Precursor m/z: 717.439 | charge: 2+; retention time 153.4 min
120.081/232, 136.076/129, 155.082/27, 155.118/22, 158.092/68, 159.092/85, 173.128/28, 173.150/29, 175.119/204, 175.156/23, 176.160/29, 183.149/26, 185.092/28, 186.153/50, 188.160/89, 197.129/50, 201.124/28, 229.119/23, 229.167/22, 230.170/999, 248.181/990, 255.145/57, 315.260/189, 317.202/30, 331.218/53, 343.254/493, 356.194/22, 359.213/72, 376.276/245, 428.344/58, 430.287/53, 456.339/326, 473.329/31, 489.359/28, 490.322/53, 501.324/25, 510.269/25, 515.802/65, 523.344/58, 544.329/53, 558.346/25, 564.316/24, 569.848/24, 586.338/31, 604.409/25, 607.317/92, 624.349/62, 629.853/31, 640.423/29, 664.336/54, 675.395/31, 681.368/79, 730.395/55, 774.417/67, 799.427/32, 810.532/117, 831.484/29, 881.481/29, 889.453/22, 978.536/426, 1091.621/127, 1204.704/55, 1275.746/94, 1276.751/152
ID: (+229.16)-LLPSLGPPGPTR (prob. 0.99)
Modified residues: a TMT 6/10/11-plex tag on the N-terminus | Explained intensity: 50%
Identified fragments: 158.092 y1-NH3; 175.119 y1; 230.170 intact tag; 315.260 a1; 343.254 b1; 356.194 y3-NH3; 428.344 a2; 456.339 b2; 510.269 y5-NH3; 607.317 y6-NH3; 624.349 y6; 640.423 b4; 664.336 y7-NH3; 681.368 y7; 810.532 b6; 881.481 y9; 978.536 y10; 1091.621 y11

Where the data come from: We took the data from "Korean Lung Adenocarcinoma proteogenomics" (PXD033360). Sample organism: Homo sapiens. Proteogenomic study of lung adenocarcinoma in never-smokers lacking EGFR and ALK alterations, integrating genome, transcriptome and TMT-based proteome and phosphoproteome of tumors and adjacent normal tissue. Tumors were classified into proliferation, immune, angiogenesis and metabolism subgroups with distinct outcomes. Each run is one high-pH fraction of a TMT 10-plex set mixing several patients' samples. Recorded for this sample: material: lung tissue; clinical group: never-smoker lung adenocarcinoma without EGFR or ALK alteration; extract: tryptic peptides, high-pH reversed-phase fraction, global proteome; fraction: 24. The enzyme used for digestion was trypsin. Fragmentation: HCD; instrument: Q Exactive.